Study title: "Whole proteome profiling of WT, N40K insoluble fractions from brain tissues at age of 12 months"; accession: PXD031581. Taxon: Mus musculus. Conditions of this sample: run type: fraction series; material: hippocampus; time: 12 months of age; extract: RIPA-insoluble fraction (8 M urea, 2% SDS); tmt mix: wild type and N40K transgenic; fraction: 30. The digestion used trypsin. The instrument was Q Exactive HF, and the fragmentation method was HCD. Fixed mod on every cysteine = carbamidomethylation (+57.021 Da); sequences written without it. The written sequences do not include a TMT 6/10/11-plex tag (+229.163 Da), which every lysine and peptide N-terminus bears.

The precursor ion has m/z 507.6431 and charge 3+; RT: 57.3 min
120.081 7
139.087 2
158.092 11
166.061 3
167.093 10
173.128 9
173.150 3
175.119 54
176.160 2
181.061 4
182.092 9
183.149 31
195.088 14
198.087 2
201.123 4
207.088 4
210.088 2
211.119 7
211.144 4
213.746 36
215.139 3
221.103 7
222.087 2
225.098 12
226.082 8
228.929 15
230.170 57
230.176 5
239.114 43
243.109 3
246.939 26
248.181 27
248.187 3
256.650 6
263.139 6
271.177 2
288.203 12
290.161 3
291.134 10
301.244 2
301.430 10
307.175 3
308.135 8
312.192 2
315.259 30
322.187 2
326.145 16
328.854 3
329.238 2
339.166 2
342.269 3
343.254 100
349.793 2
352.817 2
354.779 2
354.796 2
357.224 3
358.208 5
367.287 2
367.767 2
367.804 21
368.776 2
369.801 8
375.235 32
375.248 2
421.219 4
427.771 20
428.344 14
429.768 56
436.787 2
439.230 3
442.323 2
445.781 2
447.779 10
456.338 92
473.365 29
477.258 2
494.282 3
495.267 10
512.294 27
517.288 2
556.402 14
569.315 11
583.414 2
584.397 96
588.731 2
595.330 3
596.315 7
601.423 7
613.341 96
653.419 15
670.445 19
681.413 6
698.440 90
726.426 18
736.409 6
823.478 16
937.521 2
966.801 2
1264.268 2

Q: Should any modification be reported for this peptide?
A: Modifications to report: none.

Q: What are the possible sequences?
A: LLQNPITHSLR (0.99)

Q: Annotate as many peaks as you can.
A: 158.092 -> y1-NH3 | 173.128 -> int(SL-CO) | 175.119 -> y1 | 183.149 -> int(PI-CO) | 201.123 -> int(SL) | 207.088 -> int(HS-H2O) | 211.119 -> int(TH-CO) | 211.144 -> int(PI) | 215.139 -> int(IT) | 221.103 -> int(TH-H2O) | 225.098 -> int(HS) | 230.170 -> cleaved tag | 239.114 -> int(TH) | 243.109 -> int(QN) | 256.650 -> y4^2+ | 271.177 -> y2-NH3 | 288.203 -> y2 | 307.175 -> y5^2+ | 308.135 -> int(THS-H2O) | 312.192 -> int(PIT) | 315.259 -> a1 | 326.145 -> int(THS) | 343.254 -> b1 | 357.224 -> y3-H2O | 358.208 -> y3-NH3 | 375.235 -> y3 | 428.344 -> a2 | 439.230 -> int(ITHS) | 456.338 -> b2 | 494.282 -> y4-H2O | 495.267 -> y4-NH3 | 512.294 -> y4 | 556.402 -> a3 | 584.397 -> b3 | 595.330 -> y5-H2O | 596.315 -> y5-NH3 | 613.341 -> y5 | 670.445 -> a4 | 681.413 -> b4-NH3 | 698.440 -> b4 | 726.426 -> y6 | 823.478 -> y7 | 937.521 -> y8

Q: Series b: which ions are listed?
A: b1, b2, b3 and b4.

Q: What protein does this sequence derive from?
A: Centrosome-associated protein ALMS1 (Alms1, Q8K4E0), residues 2730 to 2740.

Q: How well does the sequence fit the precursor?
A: The error is +2.4 ppm relative to the theoretical m/z of 507.6419.